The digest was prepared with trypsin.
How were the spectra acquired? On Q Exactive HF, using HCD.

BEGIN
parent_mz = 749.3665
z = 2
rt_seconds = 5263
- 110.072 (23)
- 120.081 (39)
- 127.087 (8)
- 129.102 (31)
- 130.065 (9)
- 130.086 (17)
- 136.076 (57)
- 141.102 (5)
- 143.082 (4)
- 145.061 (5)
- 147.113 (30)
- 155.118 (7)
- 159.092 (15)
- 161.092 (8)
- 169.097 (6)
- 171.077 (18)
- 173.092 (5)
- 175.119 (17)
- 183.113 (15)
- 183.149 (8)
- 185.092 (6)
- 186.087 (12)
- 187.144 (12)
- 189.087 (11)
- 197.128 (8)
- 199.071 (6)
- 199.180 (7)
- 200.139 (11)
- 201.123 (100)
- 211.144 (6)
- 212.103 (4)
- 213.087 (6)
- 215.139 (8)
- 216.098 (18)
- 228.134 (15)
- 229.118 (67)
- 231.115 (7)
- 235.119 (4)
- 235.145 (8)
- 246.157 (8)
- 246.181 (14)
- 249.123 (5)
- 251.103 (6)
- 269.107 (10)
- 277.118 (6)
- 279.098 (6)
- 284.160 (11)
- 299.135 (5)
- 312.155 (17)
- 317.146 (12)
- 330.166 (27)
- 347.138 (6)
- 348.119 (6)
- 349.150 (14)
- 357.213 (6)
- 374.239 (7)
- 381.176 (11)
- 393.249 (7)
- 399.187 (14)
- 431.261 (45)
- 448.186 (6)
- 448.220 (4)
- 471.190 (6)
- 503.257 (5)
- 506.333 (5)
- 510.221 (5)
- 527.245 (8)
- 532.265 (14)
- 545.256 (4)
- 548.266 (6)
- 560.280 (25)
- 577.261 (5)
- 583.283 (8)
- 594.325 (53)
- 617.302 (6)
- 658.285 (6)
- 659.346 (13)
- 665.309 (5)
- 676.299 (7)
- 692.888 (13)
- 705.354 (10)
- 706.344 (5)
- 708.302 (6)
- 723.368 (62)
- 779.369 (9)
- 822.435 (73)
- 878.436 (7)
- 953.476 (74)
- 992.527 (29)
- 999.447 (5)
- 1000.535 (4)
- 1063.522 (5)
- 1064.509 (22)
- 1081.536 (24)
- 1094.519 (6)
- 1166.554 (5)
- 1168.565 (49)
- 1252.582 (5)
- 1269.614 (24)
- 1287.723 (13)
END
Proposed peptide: N(deam)LTSQMVEYGQVK
Posterior probability: 0.99
Modifications: deamidation on N1; Mass error: +0.2 ppm; Intensity explained: 69%; Bonds covered: 11 of 12; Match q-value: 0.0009
Assigned peaks:
y1 147.113
y2 246.181
y3 374.239
y4 431.261
y5 594.325
y6 723.368
y7 822.435
y8 953.476
y9 1081.536
y10 1168.565
y11 1269.614
b2 229.118
b3 330.166
b5 545.256
b6 676.299
y1-H2O 129.102
y1-NH3 130.086
y3-NH3 357.213
y6-H2O 705.354
y6-NH3 706.344
y9-H2O 1063.522
y9-NH3 1064.509
y9-H2O 2+ 532.265
y11-NH3 1252.582
b3-H2O 312.155
b4-H2O 399.187
b5-H2O 527.245
b6-H2O 658.285
a2 201.123
int. TS-CO 161.092
int. TS-H2O 171.077
int. GQ 186.087
int. LT-CO 187.144
int. TS 189.087
int. LT-H2O 197.128
int. QV-CO 200.139
int. LT 215.139
int. SQ 216.098
int. QV 228.134
int. MV 231.115
int. TSQ-H2O 299.135
int. TSQ 317.146
int. SQM 347.138
int. YGQ 349.150
int. TSQM 448.186
int. YGQV 448.220
imm(Y) 136.076